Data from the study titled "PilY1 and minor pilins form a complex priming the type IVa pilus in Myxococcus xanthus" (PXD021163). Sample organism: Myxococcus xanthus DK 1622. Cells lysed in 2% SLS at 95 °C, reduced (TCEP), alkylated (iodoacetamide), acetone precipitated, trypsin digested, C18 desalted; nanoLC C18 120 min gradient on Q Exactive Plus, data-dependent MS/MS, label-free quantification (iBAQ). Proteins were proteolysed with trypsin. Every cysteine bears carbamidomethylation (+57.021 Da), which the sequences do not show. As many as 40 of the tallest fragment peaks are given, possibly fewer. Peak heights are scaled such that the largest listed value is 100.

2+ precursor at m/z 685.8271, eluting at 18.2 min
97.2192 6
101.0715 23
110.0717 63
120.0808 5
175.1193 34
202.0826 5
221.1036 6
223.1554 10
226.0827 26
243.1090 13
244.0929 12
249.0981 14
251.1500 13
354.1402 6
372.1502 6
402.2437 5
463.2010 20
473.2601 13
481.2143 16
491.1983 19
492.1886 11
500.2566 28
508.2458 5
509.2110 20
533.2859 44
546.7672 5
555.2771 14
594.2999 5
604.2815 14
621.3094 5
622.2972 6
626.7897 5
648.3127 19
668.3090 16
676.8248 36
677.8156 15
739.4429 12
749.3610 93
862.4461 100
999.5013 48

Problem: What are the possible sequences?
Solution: {"ENQHLTDMNLR": "99%"}

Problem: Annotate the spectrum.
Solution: 101.0715 imm(Q), 110.0717 imm(H), 175.1193 y1, 223.1554 internal HL-CO, 226.0827 b2-H2O, 243.1090 internal NQ, 244.0929 b2, 251.1500 internal HL, 354.1402 b3-H2O, 372.1502 b3, 402.2437 y3, 481.2143 a4, 491.1983 b4-H2O, 492.1886 b4-NH3, 500.2566 y8²⁺, 509.2110 b4, 533.2859 y4, 555.2771 y9-H2O²⁺, 594.2999 a5, 604.2815 b5-H2O, 621.3094 y10²⁺, 622.2972 b5, 648.3127 y5, 676.8248 precursor-H2O²⁺, 749.3610 y6, 862.4461 y7, 999.5013 y8

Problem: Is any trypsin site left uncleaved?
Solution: No.